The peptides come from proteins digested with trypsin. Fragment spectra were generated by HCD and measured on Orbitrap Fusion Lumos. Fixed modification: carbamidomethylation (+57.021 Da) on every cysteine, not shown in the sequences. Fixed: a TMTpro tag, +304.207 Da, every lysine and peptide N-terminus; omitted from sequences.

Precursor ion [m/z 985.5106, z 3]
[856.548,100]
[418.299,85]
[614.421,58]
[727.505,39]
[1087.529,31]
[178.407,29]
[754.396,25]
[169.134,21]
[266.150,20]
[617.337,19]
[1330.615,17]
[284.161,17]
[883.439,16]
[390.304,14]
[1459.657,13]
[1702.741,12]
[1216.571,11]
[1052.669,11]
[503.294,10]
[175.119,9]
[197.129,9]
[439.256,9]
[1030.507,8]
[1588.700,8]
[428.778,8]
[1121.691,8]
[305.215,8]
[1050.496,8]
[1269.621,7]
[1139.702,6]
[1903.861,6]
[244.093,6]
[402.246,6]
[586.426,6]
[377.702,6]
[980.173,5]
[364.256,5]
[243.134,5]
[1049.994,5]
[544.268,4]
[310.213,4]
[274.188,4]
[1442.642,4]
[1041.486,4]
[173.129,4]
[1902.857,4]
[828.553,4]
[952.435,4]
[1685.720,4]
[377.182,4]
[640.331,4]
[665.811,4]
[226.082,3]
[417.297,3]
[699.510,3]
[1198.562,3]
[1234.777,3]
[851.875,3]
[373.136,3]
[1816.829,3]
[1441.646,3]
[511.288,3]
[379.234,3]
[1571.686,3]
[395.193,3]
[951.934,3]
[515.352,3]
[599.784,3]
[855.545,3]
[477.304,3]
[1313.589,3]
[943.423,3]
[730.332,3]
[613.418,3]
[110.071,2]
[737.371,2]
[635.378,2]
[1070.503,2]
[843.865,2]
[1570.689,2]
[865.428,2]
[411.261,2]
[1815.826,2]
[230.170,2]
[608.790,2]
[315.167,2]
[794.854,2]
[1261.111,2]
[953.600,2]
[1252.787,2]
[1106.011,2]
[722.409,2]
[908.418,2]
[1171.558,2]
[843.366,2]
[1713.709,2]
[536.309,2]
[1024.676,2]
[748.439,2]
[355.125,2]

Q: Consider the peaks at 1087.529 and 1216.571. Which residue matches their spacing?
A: Measured gap 129.042 versus residue mass 129.043: a match to glutamate (E).

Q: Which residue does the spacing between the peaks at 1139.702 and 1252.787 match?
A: The two peaks differ by 113.085; this matches leucine or isoleucine (L/I), residue mass 113.084.

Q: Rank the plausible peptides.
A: LPVIEPVSINEENEGFEHNTQVR [high]

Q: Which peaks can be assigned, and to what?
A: imm. H at 110.071, int(PV-CO) at 169.134, y1 at 175.119, int(PV) at 197.129, int(NE-H2O) at 226.082, int(IE) at 243.134, int(NE) at 244.093, int(PVS-H2O) at 266.150, y2 at 274.188, int(PVS) at 284.161, cleaved tag at 305.215, int(PVI) at 310.213, int(SIN) at 315.167, int(NEE-H2O) at 355.125, int(NEE) at 373.136, y6^2 at 377.702, a1 at 390.304, y3 at 402.246, b1 at 418.299, int(PVIE) at 439.256, y4 at 503.294, int(PVSIN) at 511.288, b2 at 515.352, int(PVIEP) at 536.309, y9^2 at 544.268, a3 at 586.426, y10-H2O^2 at 599.784, y10^2 at 608.790, b3 at 614.421, y5 at 617.337, int(PVIEPV) at 635.378, int(PVSINE) at 640.331, y11^2 at 665.811, a4 at 699.510, b4 at 727.505, y12^2 at 730.332, y6-NH3 at 737.371, y6 at 754.396, y13^2 at 794.854, a5 at 828.553, y14-NH3^2 at 843.366, y14-NH3^2 M+1 at 843.865, y14^2 at 851.875, b5 at 856.548, y7-H2O at 865.428, y7 at 883.439, y15^2 at 908.418, y16-NH3^2 at 943.423, y16^2 at 951.934, y16^2 M+1 at 952.435, b6 at 953.600, a7 at 1024.676, y8 at 1030.507, y18-NH3^2 at 1041.486, y18^2 at 1049.994, y18^2 M+1 at 1050.496, b7 at 1052.669, y9-NH3 at 1070.503, y9 at 1087.529, y19-NH3^2 at 1106.011, b8-H2O at 1121.691, b8 at 1139.702, y10-H2O at 1198.562, y10 at 1216.571, b9-H2O at 1234.777, b9 at 1252.787, y11-NH3 at 1313.589, y11 at 1330.615, y12-H2O at 1441.646, y12-NH3 at 1442.642, y12 at 1459.657, y13-H2O at 1570.689, y13-NH3 at 1571.686, y13 at 1588.700, y14-NH3 at 1685.720, y14 at 1702.741, y15 at 1815.826, y15 M+1 at 1816.829, y16 at 1902.857, y16 M+1 at 1903.861

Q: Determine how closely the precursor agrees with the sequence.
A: Compared with the calculated m/z (985.5108), the error amounts to -0.2 ppm.

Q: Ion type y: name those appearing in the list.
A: y1, y2, y3, y4, y5, y6, y7, y8, y9, y10, y11, y12, y13, y14, y15, y16 and y18.

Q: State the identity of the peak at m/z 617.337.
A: Peak at m/z 617.337, assigned y5: the last 5 residues (NTQVR), charge 1+.

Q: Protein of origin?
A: Non-structural maintenance of chromosomes element 4 homolog A (NSMCE4A, Q9NXX6), residues 326 to 348.